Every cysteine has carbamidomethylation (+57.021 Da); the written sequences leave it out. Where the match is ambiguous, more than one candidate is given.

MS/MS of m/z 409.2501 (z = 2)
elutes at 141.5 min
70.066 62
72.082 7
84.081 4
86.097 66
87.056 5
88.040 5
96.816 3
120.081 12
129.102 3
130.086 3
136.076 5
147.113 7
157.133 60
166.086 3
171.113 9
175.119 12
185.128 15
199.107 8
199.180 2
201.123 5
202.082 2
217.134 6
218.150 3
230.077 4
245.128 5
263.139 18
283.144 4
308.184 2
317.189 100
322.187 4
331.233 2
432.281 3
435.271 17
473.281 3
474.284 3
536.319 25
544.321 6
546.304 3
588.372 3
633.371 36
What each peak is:
175.119	y1
322.187	y2
435.271	y3
536.319	y4
633.371	y5
317.189	y5(2+)
185.128	b2
308.184	y5-18(2+)
157.133	a2
171.113	int. PT-28
199.107	int. PT
70.066	imm P
86.097	imm L/I
120.081	imm F
Matches:
1) ALPTLFR, 95%
PTMs: none; Elemental formula: C39H64N10O9; Precursor error: -0.2 ppm; Bond coverage: 5 of 6; Observed mass: 816.486 Da; Residues the ladder does not order: A1-L2

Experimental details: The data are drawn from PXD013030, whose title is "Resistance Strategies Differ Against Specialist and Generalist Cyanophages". Sample conditions: organism: Synechococcus; treatment: uninfected. Digestion was done with trypsin. Instrument: Q Exactive (fragmentation by HCD).